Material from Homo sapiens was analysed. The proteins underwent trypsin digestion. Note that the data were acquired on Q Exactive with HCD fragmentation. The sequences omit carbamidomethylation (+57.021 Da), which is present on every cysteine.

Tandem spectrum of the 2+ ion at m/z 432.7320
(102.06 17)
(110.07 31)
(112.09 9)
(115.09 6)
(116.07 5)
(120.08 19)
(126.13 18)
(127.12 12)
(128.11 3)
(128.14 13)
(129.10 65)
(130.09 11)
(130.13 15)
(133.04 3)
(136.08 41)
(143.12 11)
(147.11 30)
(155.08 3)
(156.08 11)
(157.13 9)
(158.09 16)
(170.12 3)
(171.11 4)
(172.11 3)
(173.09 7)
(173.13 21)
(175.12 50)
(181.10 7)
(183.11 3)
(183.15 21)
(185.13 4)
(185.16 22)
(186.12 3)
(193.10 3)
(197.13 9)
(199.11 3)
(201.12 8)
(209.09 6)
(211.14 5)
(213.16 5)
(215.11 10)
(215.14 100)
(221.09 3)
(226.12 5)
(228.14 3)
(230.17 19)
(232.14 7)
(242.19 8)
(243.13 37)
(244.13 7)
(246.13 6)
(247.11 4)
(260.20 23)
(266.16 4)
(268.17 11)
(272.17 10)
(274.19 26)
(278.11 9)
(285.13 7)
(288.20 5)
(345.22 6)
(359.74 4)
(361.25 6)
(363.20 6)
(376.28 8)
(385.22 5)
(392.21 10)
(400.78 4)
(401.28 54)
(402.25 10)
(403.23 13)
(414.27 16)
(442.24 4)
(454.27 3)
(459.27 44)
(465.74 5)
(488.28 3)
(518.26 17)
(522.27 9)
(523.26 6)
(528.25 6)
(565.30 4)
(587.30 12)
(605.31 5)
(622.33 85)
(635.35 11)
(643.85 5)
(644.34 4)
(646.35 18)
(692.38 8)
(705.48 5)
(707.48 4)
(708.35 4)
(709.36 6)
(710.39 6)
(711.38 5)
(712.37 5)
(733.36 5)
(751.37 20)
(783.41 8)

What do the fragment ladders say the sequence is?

Neutral precursor mass: 863.449 Da, from m/z 432.7320 at charge 2+.

y fragments, read from the C-terminus, starting with one water and one proton (19.018):
y1 175.12: +156.10 = R
y2 232.14: +57.02 = G
y3 345.22: +113.08 = L/I
y4 402.25: +57.03 = G
y5 459.27: +57.02 = G
y6 622.33: +163.06 = Y
y7 751.37: +129.04 = E
Remaining mass between the last y ion and MH+: 113.09 = L/I

The matching peptide is LEYGGLGR; 863.450 Da is its calculated mass. The mass differences alone cannot distinguish L from I.

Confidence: 99%
Peaks accounted for:
ion	m/z
y1	175.12
y2	232.14
y3	345.22
y4	402.25
y5	459.27
y6	622.33
y7	751.37
b2	243.13
y1-NH3	158.09
y2-NH3	215.11
y4-NH3	385.22
y5-NH3	442.24
y6-NH3	605.31
y7-H2O	733.36
a2	215.14
GGL internal	228.14
YGG internal	278.11
imm E	102.06
imm R-NH3	112.09
imm Y	136.08